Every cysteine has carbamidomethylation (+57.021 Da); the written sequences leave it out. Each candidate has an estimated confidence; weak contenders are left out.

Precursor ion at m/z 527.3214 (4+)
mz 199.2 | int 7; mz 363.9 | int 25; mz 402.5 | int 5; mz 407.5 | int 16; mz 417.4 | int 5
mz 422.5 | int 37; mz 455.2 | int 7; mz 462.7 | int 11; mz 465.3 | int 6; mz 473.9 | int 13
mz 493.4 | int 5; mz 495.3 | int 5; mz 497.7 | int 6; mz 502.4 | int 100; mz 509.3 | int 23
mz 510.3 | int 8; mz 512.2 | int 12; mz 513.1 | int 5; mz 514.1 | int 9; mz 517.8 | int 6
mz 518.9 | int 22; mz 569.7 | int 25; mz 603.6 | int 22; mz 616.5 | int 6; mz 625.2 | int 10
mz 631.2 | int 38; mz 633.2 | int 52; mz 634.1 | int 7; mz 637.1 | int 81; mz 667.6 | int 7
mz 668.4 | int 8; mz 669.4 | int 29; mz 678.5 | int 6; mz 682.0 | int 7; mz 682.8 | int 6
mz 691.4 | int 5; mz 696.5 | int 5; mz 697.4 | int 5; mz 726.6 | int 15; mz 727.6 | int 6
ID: TPTTLSIKPLGAISPVLNRK
Reliability: very strong
Alternative assignments: nothing close
Modifications: none; Intensity explained: 41%; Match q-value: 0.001; Protein: PDZ domain-containing protein 8 (Pdzd8, B9EJ80); Protein positions: 519-538; Taxon: Mus musculus; Neutral mass: 2105.256 Da; Order taken from the database: S6-K8, P9-I13, P15-L17, N18-K20
Ion assignments: b2+ = 199.2 | y6++ = 363.9 | y7++ = 407.5 | y3+ = 417.4 | b5+ = 514.1 | y16+++ = 569.7 | y12++ = 633.2 | y18+++ = 637.1 | y19+++ = 669.4 | b7-H2O+ = 696.5 | y6+ = 726.6 | y6+ 13C = 727.6

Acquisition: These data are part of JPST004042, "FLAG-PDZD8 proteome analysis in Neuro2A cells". The biological source of the sample is Mus musculus. Sample details: strain: Neuro2A; material: cells; extract: anti-FLAG immunoprecipitate, SDS-PAGE separated. Enzyme used for proteolysis: trypsin. Spectrometer: LTQ Orbitrap. Fragment m/z values are accurate only to about 0.5.